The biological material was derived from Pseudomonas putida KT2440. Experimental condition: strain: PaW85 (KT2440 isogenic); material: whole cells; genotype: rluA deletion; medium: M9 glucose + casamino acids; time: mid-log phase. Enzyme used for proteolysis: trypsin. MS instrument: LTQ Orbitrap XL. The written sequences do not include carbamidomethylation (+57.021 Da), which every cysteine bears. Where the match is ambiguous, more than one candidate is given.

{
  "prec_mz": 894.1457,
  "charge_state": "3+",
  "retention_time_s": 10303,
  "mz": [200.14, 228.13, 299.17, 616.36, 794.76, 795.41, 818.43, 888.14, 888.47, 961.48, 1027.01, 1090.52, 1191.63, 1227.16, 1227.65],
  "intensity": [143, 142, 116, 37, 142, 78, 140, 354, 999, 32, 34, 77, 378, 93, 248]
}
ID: QVAPADKIIGVAQGNKEMVDVVGWR
Match probability: 0.60
Not ruled out: other (0.40)
Assignments:
prec-NH3³⁺: 888.47
y22²⁺: 1191.63
prec-H2O³⁺: 888.14
a2: 200.14
y22³⁺: 794.76
b2: 228.13
y23³⁺: 818.43
b3: 299.17
y23²⁺: 1227.16
y9: 1090.52
y5: 616.36
y8: 961.48